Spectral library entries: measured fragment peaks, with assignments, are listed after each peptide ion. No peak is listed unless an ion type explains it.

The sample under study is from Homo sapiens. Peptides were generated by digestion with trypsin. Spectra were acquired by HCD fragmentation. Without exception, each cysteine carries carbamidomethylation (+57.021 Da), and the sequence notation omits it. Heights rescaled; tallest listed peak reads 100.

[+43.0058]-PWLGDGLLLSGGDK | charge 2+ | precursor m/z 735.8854
[113.07, 24] <a1>
[129.10, 12] <y1-18>
[130.09, 5] <y1-17>
[141.07, 44] <b1>
[143.12, 4] <internal-LG-28>
[147.11, 11] <y1>
[159.09, 61] <W immonium>
[171.11, 6] <internal-LG>
[173.13, 7] <internal-LS-28>
[183.11, 4] <internal-LS-18>
[199.18, 7] <internal-LL-28>
[201.12, 8] <internal-LS>
[227.18, 6] <internal-LL>
[284.20, 14] <internal-GLL>
[286.14, 4] <internal-LGD>
[299.15, 39] <a2>
[319.16, 3] <y3>
[327.15, 100] <b2>
[343.16, 4] <internal-LGDG>
[376.18, 17] <y4>
[412.23, 5] <a3>
[440.23, 17] <b3>
[463.21, 34] <y5>
[497.25, 6] <b4>
[576.30, 22] <y6>
[669.30, 10] <b6>
[689.38, 17] <y7>
[782.39, 4] <b7>
[802.47, 3] <y8>
[859.49, 20] <y9>
[974.52, 14] <y10>
[1013.53, 6] <y11-18>
[1031.54, 82] <y11>
[1144.62, 25] <y12>
[1330.69, 3] <y13>
Confidence: 99%